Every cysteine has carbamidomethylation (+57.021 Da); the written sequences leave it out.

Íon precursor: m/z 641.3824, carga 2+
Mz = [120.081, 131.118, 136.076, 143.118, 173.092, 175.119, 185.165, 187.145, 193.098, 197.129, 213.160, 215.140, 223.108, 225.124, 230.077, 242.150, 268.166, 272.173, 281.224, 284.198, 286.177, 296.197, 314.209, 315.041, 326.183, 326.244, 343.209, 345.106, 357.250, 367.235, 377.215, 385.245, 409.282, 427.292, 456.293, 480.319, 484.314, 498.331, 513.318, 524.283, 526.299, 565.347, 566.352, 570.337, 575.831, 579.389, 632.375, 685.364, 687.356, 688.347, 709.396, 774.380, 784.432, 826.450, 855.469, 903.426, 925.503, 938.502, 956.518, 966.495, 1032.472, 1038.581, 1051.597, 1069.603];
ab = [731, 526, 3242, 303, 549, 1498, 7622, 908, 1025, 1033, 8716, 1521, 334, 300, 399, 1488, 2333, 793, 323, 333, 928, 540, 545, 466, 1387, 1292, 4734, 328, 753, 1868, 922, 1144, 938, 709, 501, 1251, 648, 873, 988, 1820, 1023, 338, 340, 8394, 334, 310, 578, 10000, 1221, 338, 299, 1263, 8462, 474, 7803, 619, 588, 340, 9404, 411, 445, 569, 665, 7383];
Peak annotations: 175.119 -> y1 +R, 343.209 -> y3 +PA, 456.293 -> y4 +I, 513.318 -> y5 +G, 570.337 -> y6 +G, 685.364 -> y7 +D, 784.432 -> y8 +V, 855.469 -> y9 +A, 956.518 -> y10 +T, 1069.603 -> y11 +L, 213.160 -> b2 +LV, 326.244 -> b3 +L, 427.292 -> b4 +T, 498.331 -> b5 +A, 326.183 -> y3-NH3, 938.502 -> y10-H2O, 1051.597 -> y11-H2O, 526.299 -> y11-H2O^2+, 575.831 -> y12-H2O^2+, 409.282 -> b4-H2O, 480.319 -> b5-H2O, 579.389 -> b6-H2O, 185.165 -> a2, 632.375 -> precursor-H2O^2+, 173.092 -> internal-TA, 187.145 -> internal-LT-CO, 197.129 -> internal-LT-H2O, 215.140 -> internal-LT, 230.077 -> internal-DGG, 268.166 -> internal-GIP, 286.177 -> internal-LTA, 296.197 -> internal-VLT-H2O, 314.209 -> internal-VLT, 385.245 -> internal-VLTA
Ranking:
- LVLTAVDGGIPAR, confident
Theoretical neutral mass: 1280.7452 Da | Precursor error: +3.9 ppm | Share of listed intensity explained: 80% | Bond coverage: 10 of 12 | Protein: Protocadherin alpha-C2 (PCDHAC2, Q9Y5I4) | Protein's organism: Homo sapiens | Observed mass: 1280.750 Da

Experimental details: Sample source (organism): Homo sapiens. Ions fragmented via HCD.